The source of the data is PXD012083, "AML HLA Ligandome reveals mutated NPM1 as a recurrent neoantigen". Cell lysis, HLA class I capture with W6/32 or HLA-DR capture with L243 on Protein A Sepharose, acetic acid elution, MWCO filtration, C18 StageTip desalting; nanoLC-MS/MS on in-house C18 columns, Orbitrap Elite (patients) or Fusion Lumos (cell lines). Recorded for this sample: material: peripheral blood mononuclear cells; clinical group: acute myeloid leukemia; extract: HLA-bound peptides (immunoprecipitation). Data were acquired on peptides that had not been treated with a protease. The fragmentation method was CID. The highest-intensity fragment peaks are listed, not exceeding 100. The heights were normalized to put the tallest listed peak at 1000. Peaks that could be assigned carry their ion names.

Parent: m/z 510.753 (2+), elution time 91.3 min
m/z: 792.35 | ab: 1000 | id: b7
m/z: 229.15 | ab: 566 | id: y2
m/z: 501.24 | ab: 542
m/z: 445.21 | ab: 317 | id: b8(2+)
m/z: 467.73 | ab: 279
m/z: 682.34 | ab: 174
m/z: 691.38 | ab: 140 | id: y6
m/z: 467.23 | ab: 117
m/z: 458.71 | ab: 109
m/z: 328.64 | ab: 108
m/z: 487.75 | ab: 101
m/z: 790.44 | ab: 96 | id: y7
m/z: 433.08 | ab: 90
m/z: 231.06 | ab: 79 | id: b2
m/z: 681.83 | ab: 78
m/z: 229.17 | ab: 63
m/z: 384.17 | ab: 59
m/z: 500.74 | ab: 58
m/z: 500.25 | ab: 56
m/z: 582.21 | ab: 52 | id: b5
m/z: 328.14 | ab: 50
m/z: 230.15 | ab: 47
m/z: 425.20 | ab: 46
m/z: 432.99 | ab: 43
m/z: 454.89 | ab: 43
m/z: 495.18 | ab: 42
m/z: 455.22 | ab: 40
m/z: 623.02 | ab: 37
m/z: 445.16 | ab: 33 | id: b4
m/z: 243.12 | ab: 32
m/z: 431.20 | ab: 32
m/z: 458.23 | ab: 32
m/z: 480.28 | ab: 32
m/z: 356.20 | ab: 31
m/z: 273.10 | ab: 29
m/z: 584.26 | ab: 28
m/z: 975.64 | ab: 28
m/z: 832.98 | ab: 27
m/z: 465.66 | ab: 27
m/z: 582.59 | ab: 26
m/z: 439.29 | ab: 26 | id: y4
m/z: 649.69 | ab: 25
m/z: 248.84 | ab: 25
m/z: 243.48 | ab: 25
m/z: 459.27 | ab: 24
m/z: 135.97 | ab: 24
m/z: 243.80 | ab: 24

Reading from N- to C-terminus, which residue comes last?
Leucine or isoleucine, symbol L/I.

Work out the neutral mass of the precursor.
1019.491 Da, from (m/z − 1.00728) × 2.

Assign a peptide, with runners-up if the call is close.
DDVDHPLPI
Est. probability: 0.99
Runners-up: none